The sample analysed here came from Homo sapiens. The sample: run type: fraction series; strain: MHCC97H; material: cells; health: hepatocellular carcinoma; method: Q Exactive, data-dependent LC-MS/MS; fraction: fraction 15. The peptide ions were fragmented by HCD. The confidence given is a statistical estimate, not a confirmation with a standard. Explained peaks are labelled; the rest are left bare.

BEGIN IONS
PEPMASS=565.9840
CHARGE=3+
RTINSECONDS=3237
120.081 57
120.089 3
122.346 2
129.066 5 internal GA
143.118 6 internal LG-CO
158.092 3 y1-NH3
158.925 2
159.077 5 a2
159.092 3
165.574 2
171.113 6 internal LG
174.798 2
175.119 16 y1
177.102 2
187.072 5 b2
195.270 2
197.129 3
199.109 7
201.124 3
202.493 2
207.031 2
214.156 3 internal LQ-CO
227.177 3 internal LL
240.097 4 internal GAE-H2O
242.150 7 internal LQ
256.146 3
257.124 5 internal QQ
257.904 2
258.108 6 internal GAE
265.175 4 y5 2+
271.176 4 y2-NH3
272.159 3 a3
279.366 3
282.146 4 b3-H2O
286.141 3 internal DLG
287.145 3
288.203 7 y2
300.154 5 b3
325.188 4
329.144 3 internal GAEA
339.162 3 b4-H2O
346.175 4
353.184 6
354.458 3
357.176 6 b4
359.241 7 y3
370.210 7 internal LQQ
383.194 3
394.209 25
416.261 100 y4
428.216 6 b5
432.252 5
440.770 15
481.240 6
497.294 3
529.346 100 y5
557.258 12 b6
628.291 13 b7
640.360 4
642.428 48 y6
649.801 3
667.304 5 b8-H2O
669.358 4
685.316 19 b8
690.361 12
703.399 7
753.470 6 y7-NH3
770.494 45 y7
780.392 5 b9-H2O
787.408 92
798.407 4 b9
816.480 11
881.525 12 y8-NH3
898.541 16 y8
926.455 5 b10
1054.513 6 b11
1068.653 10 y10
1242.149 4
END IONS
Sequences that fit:
  ADLGAEAGLQQLLGALR | near certain, 99%
Mods: none | Precursor mass error: -0.8 ppm | Share of listed intensity explained: 63% | Bond coverage: 15 of 16 | Protein: Sepiapterin reductase (SPR, P35270) | Residues: 68-84 | Species: Homo sapiens | Residues whose order the peaks leave open: A1-D2